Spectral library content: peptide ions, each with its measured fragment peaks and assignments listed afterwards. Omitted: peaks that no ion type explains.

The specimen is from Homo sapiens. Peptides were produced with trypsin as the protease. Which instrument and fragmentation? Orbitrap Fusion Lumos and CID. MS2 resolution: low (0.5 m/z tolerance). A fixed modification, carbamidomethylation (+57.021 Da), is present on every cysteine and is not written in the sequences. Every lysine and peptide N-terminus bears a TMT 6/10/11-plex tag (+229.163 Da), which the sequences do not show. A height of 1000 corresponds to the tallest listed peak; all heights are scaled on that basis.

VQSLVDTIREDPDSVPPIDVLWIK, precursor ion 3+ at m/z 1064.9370
743.6 ... 1000 "b11 2+"
849.7 ... 530 "b13 2+"
942.7 ... 261 "b15 2+"
1309.8 ... 220 "y9"
1153.9 ... 183 "b19 2+"
871.5 ... 178 "b6"
1161.9 ... 173 "y18 2+"
1708.0 ... 169 "y13"
1709.0 ... 168 "y13 isotope"
887.6 ... 148 "y5"
1495.9 ... 144 "y11"
1310.8 ... 141 "y9 isotope"
933.7 ... 118 "b15-H2O 2+"
1496.9 ... 117 "y11 isotope"
893.1 ... 94 "b14 2+"
1260.0 ... 91 "b21 2+ or y20-H2O 2+"
675.5 ... 89 "y3"
655.4 ... 88 "y9 2+"
888.6 ... 64 "y5 isotope"
872.6 ... 61 "b6 isotope"
1883.9 ... 52 "b15"
1203.3 ... 49 "b20 2+"
489.4 ... 45 "y2"
788.5 ... 44 "y4"
1884.9 ... 42 "b15 isotope"
1485.8 ... 40 "b11"
376.3 ... 36 "y1"
1219.4 ... 33 "y19 2+"
1002.7 ... 30 "y6"
1369.2 ... 29 "y22 2+"
756.5 ... 29 "b5"
686.1 ... 29 "b10 2+"
1212.8 ... 27 "y8"
1409.0 ... 26 "y10"
676.4 ... 26 "y3 isotope"
1486.8 ... 25 "b11 isotope"
1269.0 ... 23 "y20 2+"
Certainty: almost certain, 99%

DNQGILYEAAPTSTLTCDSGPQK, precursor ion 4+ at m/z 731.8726
811.0 ... 1000 "y13 2+"
617.4 ... 461 "b9 2+"
652.8 ... 442 "b10 2+"
882.1 ... 177 "y15 2+"
517.3 ... 151 "b7 2+"
870.5 ... 131 "b6"
846.6 ... 126 "y14 2+"
601.5 ... 106 "y3"
1304.6 ... 94 "b10"
893.4 ... 92 "b15-H2O 2+"
946.5 ... 87 "y16 2+"
711.6 ... 86 "y11 2+"
757.4 ... 78 "b5"
953.0 ... 54 "b16 2+"
871.4 ... 41 "b6 isotope"
376.3 ... 40 "y1"
1033.6 ... 35 "b7"
1134.1 ... 32 "b19 2+"
644.3 ... 32 "b4"
Certainty: almost certain, 99%

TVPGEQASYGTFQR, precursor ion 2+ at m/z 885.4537
1340.7 ... 1000 "y12"
430.3 ... 219 "b2"
876.6 ... 128 "parent-H2O 2+"
331.3 ... 117 "b1"
1341.7 ... 108 "y12 isotope"
1057.6 ... 104 "y9"
713.4 ... 91 "b5"
1439.7 ... 82 "y13"
841.5 ... 68 "b6"
771.4 ... 62 "y6"
999.5 ... 60 "b8"
402.3 ... 60 "a2"
412.3 ... 56 "b2-H2O"
858.5 ... 56 "y7"
929.5 ... 56 "y8"
608.3 ... 43 "y5"
912.5 ... 41 "b7"
1595.7 ... 37 "b13"
842.4 ... 36 "b6 isotope"
1243.6 ... 36 "y11"
1322.7 ... 32 "y12-H2O"
1320.7 ... 30 "b11"
1162.6 ... 28 "b9"
720.3 ... 26 "y13 2+"
1144.6 ... 18 "b9-H2O"
Certainty: almost certain, 99%

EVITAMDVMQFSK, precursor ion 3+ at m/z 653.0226
748.1 ... 1000 "b11 2+"
463.3 ... 616 "y2"
610.4 ... 576 "y3 or b9 2+"
544.9 ... 426 "b8 2+"
791.6 ... 396 "b12 2+"
376.3 ... 276 "y1"
738.4 ... 188 "y4"
464.3 ... 136 "y2 isotope"
674.5 ... 108 "b10 2+"
1088.6 ... 96 "b8"
989.5 ... 91 "b7"
1219.6 ... 85 "b9"
571.4 ... 78 "b3"
869.4 ... 72 "y5"
990.6 ... 62 "b7 isotope"
377.2 ... 57 "y1 isotope"
437.8 ... 55 "b6 2+"
Certainty: almost certain, 99%

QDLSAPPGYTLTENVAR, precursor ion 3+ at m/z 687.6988
659.4 ... 1000 "y12 2+"
744.5 ... 751 "b5"
588.5 ... 208 "y5"
908.6 ... 204 "b15 2+"
489.3 ... 202 "b8-H2O 2+"
737.3 ... 189 "b12 2+"
630.4 ... 171 "b10 2+"
579.9 ... 140 "b9 2+"
944.1 ... 135 "b16 2+"
903.5 ... 123 "y8"
673.3 ... 113 "b4"
459.3 ... 102 "y4"
802.5 ... 96 "y7"
745.4 ... 90 "b5 isotope"
621.4 ... 86 "b10-H2O 2+"
533.7 ... 67 "y9 2+"
1220.6 ... 52 "y11"
Certainty: almost certain, 99%